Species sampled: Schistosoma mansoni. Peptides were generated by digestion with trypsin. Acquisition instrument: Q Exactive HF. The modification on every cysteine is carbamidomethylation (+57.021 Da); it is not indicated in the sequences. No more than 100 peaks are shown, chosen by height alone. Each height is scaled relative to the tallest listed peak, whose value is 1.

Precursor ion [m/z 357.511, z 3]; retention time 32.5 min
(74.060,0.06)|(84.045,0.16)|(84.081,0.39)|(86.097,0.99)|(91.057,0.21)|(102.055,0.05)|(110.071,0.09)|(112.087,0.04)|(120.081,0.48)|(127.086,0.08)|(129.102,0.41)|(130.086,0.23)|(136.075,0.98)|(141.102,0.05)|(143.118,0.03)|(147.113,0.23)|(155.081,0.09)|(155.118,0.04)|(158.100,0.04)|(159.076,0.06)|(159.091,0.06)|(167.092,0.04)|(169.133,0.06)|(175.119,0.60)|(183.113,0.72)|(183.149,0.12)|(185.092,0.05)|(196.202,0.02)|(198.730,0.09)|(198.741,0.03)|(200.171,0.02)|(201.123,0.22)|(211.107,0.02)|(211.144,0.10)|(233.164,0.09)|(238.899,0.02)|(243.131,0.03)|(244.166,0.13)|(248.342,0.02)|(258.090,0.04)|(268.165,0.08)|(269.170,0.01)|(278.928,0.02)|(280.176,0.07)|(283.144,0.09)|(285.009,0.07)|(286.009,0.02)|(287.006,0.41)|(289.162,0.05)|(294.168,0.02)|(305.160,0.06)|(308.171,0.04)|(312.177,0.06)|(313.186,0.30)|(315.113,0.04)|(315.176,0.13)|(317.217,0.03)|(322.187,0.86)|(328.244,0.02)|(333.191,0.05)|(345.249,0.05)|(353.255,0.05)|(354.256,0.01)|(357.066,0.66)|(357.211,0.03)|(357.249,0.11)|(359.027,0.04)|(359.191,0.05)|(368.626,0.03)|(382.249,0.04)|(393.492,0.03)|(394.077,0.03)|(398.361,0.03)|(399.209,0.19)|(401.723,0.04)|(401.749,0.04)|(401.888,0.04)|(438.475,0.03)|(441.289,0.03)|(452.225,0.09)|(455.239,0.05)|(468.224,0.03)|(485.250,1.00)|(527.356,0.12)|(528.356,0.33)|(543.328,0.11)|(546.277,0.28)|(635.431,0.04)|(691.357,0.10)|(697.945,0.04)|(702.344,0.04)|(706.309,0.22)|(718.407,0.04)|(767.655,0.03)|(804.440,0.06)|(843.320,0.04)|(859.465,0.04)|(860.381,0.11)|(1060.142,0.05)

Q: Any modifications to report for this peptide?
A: Modifications to report: none.

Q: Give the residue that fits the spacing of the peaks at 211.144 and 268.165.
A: The interval measures 57.021 and matches glycine (G), residue mass 57.021.

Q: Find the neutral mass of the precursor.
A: 1069.511 Da, where the mass equals 3 times (m/z − 1.00728).

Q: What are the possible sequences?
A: LPGPCFSHR
ID confidence: almost certain, 99%

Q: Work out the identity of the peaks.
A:
mz,ion
86.10,immonium L/I
110.07,immonium H
112.09,immonium R-NH3
120.08,immonium F
175.12,y(1)
183.15,a(2)
211.14,b(2)
268.17,b(3)
269.17,b(3) isotope
294.17,y(2)-H2O
312.18,y(2)
315.11,int(GPC)
399.21,y(3)
546.28,y(4)
706.31,y(5)
860.38,y(7)

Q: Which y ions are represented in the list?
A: y1, y2, y3, y4, y5 and y7.

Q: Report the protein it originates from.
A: Adenine phosphoribosyltransferase (G4VQJ4), residues 97 to 105.